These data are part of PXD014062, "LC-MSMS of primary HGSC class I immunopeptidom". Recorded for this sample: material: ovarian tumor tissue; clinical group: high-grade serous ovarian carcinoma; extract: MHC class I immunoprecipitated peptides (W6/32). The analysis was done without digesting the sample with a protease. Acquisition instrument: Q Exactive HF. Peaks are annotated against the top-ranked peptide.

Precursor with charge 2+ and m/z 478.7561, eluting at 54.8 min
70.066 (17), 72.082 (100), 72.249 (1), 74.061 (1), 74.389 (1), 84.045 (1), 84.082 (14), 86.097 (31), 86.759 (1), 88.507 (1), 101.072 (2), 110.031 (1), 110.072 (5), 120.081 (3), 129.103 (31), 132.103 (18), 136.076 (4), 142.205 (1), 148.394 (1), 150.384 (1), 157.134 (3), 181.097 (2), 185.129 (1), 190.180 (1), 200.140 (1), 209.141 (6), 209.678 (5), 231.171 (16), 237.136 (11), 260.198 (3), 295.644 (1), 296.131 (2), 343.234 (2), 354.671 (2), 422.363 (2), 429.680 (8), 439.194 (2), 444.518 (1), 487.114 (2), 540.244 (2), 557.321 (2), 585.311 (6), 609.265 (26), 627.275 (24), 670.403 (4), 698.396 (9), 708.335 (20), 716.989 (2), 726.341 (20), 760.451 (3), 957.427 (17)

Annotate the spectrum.
y1 +L (132.103), y2 +V (231.171), b2 +HV (237.136), b4 +SD (439.194), b5 +T (540.244), b6 +S (627.275), b7 +V (726.341), b6-H2O (609.265), b7-H2O (708.335), b7-H2O^2 (354.671), a2 (209.141), imm V (72.082), imm T (74.061), imm L/I (86.097), imm H (110.072)

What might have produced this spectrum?
* HVSDTSVVL, probability 0.99

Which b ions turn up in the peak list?
b2, b4, b5, b6 and b7.

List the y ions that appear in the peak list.
y1 and y2.

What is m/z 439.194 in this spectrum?
m/z 439.194 represents b4, namely the first 4 residues (HVSD), charge 1+.